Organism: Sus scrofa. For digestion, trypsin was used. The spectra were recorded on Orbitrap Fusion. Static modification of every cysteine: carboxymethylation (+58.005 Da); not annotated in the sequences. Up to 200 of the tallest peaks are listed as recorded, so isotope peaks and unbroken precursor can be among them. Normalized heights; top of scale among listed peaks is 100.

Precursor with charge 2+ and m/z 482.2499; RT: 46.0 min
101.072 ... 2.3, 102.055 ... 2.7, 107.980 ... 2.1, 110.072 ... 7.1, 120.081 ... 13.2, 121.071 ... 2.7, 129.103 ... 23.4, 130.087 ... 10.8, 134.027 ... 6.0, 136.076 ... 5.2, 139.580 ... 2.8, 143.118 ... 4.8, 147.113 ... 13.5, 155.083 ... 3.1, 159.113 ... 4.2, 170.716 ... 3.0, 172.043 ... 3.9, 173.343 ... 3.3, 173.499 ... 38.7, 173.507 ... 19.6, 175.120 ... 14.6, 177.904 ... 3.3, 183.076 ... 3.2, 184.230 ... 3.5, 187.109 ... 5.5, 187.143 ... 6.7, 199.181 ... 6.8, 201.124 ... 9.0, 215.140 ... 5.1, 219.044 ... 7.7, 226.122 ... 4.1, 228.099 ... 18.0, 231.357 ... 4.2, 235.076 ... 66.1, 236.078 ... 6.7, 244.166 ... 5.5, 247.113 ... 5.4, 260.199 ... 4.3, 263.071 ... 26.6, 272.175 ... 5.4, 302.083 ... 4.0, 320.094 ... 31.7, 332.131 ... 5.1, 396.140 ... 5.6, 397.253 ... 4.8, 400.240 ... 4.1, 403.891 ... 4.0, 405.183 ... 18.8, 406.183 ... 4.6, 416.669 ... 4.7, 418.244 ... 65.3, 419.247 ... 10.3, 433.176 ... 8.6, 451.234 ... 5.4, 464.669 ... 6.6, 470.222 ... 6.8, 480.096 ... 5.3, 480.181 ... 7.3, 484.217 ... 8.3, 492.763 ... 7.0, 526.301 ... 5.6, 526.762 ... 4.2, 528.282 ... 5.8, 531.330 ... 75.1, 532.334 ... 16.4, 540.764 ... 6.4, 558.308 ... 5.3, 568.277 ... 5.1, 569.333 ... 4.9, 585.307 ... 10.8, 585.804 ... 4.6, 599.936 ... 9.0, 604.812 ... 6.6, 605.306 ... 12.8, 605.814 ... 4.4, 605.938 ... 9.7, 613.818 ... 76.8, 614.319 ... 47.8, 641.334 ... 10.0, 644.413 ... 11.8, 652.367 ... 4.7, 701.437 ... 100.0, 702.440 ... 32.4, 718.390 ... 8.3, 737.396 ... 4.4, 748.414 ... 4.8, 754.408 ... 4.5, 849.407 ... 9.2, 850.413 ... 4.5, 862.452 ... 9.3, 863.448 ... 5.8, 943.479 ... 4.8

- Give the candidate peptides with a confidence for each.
  TCGLIGSVR (secure, 99%)

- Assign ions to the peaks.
  y7: 701.437
y5: 531.330
a2: 235.076
y4: 418.244
y7 13C: 702.440
b3: 320.094
b2: 263.071
a4: 405.183
y5 13C: 532.334
y1: 175.120
y6: 644.413
y4 13C: 419.247
y8: 862.452
b4: 433.176
CG internal: 219.044
a2 13C: 236.078
y8 13C: 863.448
SV internal: 187.109
CGL internal: 332.131
a4 13C: 406.183
SV-CO internal: 159.113
b3-H2O: 302.083

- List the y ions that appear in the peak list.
  y1, y4, y5, y6, y7 and y8.

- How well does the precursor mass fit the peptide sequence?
  The error is -0.3 ppm, given a calculated m/z of 482.2500.